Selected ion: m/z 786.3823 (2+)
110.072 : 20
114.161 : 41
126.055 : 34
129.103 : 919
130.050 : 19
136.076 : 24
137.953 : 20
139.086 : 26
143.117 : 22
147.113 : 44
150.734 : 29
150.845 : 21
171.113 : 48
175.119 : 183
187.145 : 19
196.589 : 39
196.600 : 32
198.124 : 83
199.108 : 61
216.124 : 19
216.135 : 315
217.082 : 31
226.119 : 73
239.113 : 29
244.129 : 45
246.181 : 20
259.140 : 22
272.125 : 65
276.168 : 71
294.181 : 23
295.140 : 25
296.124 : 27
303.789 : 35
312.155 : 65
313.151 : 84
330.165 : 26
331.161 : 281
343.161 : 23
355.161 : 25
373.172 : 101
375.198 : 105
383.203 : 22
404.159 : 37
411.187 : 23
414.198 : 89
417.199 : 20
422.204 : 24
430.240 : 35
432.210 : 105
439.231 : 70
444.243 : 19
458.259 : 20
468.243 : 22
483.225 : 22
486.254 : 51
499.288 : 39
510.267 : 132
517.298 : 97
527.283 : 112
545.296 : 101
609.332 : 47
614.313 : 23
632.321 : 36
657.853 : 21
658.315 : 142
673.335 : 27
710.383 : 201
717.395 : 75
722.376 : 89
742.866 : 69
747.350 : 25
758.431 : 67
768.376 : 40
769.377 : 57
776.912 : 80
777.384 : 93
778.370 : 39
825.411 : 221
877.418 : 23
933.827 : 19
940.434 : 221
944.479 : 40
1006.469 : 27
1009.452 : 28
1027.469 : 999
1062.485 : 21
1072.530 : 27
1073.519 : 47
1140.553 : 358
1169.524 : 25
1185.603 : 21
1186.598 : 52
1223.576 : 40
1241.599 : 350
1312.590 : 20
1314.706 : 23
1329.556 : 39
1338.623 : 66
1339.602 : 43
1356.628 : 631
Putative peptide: SKDTLSDDTVAYTR [99%]
Matched intensity: 64%
Bonds covered: 13 of 13
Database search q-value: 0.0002
Source protein: Major antigen-like (LOC116302482, A0A6P8ILJ0)
Measured neutral mass: 1570.750 Da
Order not fixed by the main ion series: none
Peak labels:
175.119  y1
276.168  y2
439.231  y3
510.267  y4
609.332  y5
710.383  y6
825.411  y7
940.434  y8
1027.469  y9
1140.553  y10
1241.599  y11
1356.628  y12
742.866  y13 2+
216.135  b2
331.161  b3
432.210  b4
545.296  b5
632.321  b6
747.350  b7
1062.485  b10
259.140  y2-NH3
422.204  y3-NH3
1009.452  y9-H2O
1338.623  y12-H2O
1339.602  y12-NH3
198.124  b2-H2O
199.108  b2-NH3
313.151  b3-H2O
414.198  b4-H2O
527.283  b5-H2O
614.313  b6-H2O
517.298  a5
777.384  precursor-H2O 2+
143.117  internal VA-CO
171.113  internal VA
217.082  internal DT
244.129  internal KD
312.155  internal DTL-H2O
330.165  internal DTL
417.199  internal DTLS
458.259  internal KDTL
136.076  immonium Y

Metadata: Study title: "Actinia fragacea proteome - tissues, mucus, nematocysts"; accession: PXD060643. Sample from Actinia fragacea. Protease used: trypsin. Mass spectrometer Q Exactive HF, fragmentation HCD.